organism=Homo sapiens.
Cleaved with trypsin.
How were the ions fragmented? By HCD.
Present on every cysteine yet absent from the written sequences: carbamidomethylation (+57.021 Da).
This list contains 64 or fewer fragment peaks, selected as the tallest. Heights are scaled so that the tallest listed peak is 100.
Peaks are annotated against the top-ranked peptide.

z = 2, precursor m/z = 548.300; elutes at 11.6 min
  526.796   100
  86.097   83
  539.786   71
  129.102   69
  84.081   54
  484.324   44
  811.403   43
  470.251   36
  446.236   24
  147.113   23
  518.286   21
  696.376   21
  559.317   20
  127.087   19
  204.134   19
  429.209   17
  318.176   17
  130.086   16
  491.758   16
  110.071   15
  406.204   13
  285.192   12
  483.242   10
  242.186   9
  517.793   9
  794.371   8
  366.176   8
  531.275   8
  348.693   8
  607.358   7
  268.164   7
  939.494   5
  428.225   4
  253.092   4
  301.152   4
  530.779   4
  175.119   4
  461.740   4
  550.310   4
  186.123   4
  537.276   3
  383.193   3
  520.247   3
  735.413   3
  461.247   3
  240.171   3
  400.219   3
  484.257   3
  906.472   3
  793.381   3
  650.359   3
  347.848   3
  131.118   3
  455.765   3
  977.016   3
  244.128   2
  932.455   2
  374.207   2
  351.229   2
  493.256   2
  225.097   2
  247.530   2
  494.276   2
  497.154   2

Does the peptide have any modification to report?
Yes, this peptide carries carbamylation on the N-terminus.

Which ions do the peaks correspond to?
84.081 (imm(K-NH3)), 86.097 (imm(L/I)), 110.071 (imm(H)), 129.102 (a1), 130.086 (y1-NH3), 147.113 (y1), 186.123 (y2-H2O), 204.134 (y2), 225.097 (internal DH-CO), 244.128 (internal KD), 253.092 (internal DH), 268.164 (b2-NH3), 285.192 (b2), 301.152 (y3-NH3), 318.176 (y3), 348.693 (y6²⁺), 366.176 (internal DHI), 383.193 (b3-NH3), 400.219 (b3), 406.204 (y7²⁺), 428.225 (y4-H2O), 429.209 (y4-NH3), 446.236 (y4), 461.247 (y8-H2O²⁺), 461.740 (y8-NH3²⁺), 470.251 (y8²⁺), 520.247 (b4-NH3), 537.276 (b4), 539.786 (precursor-NH3²⁺), 559.317 (y5), 650.359 (b5), 696.376 (y6), 794.371 (y7-NH3), 811.403 (y7), 932.455 (b8-NH3), 939.494 (y8)

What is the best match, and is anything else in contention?
1. [+43.0058]-IKDHIQNGK 0.99

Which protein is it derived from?
Nucleolar RNA helicase 2 (DDX21, Q9NR30), residues 319 to 327.

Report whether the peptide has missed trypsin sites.
Uncut after K2; total 1.